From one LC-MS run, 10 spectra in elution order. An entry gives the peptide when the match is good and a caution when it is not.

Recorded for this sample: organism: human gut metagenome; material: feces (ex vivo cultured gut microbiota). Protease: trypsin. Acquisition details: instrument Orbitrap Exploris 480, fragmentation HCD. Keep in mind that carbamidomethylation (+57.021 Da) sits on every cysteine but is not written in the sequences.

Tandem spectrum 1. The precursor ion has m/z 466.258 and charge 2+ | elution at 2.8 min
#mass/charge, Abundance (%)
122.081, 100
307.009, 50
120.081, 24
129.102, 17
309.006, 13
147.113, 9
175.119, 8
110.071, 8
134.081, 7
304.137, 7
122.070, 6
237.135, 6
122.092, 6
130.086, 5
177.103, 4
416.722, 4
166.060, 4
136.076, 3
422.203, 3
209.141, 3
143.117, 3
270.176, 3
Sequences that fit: no confident match

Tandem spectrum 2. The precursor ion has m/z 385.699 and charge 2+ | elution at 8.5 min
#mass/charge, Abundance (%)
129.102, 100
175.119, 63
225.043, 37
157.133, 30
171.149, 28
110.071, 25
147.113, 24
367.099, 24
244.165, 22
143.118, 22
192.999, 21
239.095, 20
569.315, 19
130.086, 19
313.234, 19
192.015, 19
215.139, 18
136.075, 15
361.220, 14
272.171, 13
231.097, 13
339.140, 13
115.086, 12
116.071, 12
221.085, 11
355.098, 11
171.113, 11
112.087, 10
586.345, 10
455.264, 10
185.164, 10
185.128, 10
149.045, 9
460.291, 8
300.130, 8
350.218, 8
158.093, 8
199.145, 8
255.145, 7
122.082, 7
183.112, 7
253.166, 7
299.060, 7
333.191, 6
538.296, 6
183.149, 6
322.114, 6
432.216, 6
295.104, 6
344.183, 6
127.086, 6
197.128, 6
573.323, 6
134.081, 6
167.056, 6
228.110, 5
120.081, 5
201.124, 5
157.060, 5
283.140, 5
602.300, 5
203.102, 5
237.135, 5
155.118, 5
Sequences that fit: unknown

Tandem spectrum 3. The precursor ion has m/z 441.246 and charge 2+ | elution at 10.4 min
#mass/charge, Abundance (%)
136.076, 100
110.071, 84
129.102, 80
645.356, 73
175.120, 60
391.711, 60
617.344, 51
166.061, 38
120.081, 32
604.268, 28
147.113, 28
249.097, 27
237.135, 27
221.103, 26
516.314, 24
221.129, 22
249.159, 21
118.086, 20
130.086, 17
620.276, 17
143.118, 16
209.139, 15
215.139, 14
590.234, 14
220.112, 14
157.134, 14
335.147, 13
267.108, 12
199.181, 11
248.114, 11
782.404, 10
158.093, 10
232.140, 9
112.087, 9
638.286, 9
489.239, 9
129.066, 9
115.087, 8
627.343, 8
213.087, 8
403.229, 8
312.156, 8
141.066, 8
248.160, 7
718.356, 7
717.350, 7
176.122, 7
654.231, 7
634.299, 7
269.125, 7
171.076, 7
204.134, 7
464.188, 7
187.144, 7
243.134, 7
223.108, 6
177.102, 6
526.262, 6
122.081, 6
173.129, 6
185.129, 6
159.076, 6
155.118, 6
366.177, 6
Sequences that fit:
* VHELVER (0.85)
PTMs: none | Calculated monoisotopic mass: 880.4767 Da | Bond coverage: 5 of 6 | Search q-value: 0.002 | Order taken from the database: V5-E6
Marked peaks:
* 110.071 = Imm-H
* 112.087 = Imm-R-NH3
* 158.093 = y1-NH3
* 175.120 = y1
* 176.122 = y1 isotope
* 209.139 = a2
* 237.135 = b2
* 366.177 = b3
* 391.711 = y6²⁺
* 403.229 = y3
* 516.314 = y4
* 627.343 = y5-H2O
* 645.356 = y5

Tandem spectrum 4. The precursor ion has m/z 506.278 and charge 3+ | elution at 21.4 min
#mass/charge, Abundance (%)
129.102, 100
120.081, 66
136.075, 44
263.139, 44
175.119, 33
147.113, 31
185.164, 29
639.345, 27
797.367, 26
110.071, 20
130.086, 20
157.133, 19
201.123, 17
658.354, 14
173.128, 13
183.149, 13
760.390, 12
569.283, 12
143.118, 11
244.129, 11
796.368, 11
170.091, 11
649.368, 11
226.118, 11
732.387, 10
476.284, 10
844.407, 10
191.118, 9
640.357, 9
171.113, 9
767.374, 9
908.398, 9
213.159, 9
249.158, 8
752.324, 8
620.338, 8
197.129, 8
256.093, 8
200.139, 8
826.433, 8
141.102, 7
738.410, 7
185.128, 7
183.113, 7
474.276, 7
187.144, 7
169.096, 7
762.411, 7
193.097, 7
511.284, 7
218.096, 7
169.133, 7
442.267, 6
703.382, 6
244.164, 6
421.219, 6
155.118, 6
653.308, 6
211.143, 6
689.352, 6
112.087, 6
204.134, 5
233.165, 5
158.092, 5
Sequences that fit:
* KDPLGFVANNKADK (0.85)
PTMs: none | Calculated monoisotopic mass: 1515.8045 Da | Bond coverage: 6 of 13 | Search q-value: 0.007 | Order taken from the database: K1-D2, P3-G5, N9-D13
Marked peaks:
* 120.081 = Imm-F
* 129.102 = y1-H2O
* 130.086 = y1-NH3
* 147.113 = y1
* 226.118 = b2-H2O
* 244.129 = b2
* 511.284 = b5
* 658.354 = b6
* 689.352 = y6
* 760.390 = y7

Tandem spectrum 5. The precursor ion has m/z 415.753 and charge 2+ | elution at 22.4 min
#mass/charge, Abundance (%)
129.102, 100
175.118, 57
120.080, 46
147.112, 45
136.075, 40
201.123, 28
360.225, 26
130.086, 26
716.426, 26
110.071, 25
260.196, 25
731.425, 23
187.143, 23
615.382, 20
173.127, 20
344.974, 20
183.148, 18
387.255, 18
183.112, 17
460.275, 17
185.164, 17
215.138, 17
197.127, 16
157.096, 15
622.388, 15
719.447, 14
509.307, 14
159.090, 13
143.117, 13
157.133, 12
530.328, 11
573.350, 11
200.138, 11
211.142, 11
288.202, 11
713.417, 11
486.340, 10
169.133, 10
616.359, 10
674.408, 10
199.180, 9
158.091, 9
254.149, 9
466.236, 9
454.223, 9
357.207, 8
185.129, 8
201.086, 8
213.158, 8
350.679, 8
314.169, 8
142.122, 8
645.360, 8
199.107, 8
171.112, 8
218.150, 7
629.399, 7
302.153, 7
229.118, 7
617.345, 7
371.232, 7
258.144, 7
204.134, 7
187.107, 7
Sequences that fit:
* VGTLAELK (0.90)
PTMs: none | Calculated monoisotopic mass: 829.4909 Da | Bond coverage: 6 of 7 | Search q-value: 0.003 | Order taken from the database: A5-E6
Marked peaks:
* 129.102 = a2
* 130.086 = y1-NH3
* 147.112 = y1
* 157.096 = b2
* 258.144 = b3
* 260.196 = y2
* 314.169 = int(LAE)
* 357.207 = y7-H2O²⁺
* 371.232 = b4
* 460.275 = y4
* 573.350 = y5
* 674.408 = y6
* 713.417 = y7-H2O
* 731.425 = y7

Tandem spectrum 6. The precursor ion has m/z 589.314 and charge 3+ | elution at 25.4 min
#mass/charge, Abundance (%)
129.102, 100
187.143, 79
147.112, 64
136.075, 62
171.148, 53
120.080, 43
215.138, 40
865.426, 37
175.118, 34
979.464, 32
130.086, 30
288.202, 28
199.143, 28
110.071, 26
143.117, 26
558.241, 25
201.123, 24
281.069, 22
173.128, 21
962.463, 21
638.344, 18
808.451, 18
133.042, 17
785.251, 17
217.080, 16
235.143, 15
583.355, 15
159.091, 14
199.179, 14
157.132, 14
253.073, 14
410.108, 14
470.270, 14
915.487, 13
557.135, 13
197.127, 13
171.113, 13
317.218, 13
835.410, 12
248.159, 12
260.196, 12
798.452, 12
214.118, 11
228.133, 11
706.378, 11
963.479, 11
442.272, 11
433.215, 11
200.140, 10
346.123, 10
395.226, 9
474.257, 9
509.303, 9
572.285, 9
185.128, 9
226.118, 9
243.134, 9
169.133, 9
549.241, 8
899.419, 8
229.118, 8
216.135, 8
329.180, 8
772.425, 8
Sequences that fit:
* AREILTNCGIEFSKK (0.95)
PTMs: only the fixed ones | Calculated monoisotopic mass: 1764.9193 Da | Bond coverage: 7 of 14 | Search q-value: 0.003 | Order taken from the database: A1-I4, T6-N7, G9-I10, F12-K14
Marked peaks:
* 120.080 = Imm-F
* 129.102 = y1-H2O
* 130.086 = y1-NH3
* 133.042 = Imm-C(cam)
* 147.112 = y1
* 442.272 = a4
* 470.270 = b4
* 509.303 = y4
* 583.355 = b5
* 638.344 = y5
* 798.452 = b7
* 808.451 = y7

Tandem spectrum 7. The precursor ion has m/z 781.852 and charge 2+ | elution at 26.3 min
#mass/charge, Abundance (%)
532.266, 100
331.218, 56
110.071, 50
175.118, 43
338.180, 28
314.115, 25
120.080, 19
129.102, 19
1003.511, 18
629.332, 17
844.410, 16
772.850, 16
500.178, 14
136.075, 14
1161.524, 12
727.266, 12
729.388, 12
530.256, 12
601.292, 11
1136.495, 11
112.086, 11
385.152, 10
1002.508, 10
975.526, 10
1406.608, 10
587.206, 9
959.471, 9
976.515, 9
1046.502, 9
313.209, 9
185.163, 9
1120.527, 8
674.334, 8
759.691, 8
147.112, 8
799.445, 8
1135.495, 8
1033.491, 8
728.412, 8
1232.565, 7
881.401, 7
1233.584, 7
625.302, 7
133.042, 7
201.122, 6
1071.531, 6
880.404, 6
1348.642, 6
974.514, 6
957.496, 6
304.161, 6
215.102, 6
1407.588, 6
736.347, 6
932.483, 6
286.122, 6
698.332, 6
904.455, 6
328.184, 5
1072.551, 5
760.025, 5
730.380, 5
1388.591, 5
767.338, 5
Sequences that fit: unidentified

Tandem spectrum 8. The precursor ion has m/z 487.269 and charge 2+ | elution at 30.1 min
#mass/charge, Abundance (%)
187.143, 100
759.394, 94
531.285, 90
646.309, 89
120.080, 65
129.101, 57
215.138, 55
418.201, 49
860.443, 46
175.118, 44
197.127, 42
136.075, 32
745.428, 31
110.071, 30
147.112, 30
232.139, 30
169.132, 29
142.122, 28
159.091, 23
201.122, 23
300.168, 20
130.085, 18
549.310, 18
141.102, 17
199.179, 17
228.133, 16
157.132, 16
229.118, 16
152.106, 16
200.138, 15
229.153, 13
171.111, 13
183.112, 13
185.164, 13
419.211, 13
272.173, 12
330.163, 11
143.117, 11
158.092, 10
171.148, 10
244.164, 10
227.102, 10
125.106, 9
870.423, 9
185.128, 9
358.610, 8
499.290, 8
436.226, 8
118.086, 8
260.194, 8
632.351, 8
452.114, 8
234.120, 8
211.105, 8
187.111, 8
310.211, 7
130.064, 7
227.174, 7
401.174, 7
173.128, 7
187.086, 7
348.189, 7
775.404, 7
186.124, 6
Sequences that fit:
* LTLDLGEGR (0.99)
PTMs: none | Calculated monoisotopic mass: 972.5240 Da | Bond coverage: 7 of 8 | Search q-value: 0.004 | Order taken from the database: G6-E7
Marked peaks:
* 143.117 = int(LG-CO)
* 158.092 = y1-NH3
* 171.111 = int(LG)
* 175.118 = y1
* 187.143 = a2
* 197.127 = b2-H2O
* 201.122 = int(LD-CO)
* 215.138 = b2
* 229.118 = int(LD)
* 232.139 = y2
* 310.211 = b3-H2O
* 330.163 = int(TLD)
* 401.174 = y4-NH3
* 418.201 = y4
* 531.285 = y5
* 646.309 = y6
* 759.394 = y7
* 860.443 = y8

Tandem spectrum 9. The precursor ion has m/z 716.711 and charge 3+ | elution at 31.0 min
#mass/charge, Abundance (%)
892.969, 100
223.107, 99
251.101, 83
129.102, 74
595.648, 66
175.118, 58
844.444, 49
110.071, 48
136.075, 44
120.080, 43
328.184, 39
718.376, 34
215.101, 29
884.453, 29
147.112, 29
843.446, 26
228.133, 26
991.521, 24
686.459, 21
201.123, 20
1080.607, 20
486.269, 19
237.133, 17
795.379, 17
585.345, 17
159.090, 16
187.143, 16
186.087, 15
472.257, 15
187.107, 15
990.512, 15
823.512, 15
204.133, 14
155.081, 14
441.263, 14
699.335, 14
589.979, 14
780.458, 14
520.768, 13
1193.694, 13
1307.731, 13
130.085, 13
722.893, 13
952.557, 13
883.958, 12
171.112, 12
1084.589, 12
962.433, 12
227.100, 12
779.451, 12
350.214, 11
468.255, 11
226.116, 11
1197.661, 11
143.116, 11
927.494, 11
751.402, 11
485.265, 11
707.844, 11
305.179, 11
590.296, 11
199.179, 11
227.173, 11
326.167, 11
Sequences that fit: no reliable match

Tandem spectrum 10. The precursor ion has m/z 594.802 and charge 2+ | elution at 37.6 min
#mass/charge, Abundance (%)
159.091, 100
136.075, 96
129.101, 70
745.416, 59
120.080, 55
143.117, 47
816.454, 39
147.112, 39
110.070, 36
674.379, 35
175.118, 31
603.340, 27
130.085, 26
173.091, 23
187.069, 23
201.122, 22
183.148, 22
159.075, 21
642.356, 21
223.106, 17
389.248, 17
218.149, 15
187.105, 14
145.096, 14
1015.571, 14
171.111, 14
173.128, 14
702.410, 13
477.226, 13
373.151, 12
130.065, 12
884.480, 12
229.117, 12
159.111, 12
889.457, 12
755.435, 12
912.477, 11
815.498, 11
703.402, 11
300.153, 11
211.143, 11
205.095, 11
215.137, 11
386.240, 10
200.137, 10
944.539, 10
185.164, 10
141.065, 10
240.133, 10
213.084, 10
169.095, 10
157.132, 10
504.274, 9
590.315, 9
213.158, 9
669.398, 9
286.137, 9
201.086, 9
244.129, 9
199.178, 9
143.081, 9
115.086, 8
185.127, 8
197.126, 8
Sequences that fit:
* ADWAAAVDLTR (0.99)
PTMs: none | Calculated monoisotopic mass: 1187.5935 Da | Bond coverage: 8 of 10 | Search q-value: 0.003 | Order taken from the database: A1-D2, L9-T10
Marked peaks:
* 159.075 = a2
* 159.091 = Imm-W
* 175.118 = y1
* 187.069 = b2
* 286.137 = int(AVD)
* 373.151 = b3
* 389.248 = y3
* 504.274 = y4
* 603.340 = y5
* 674.379 = y6
* 745.416 = y7
* 816.454 = y8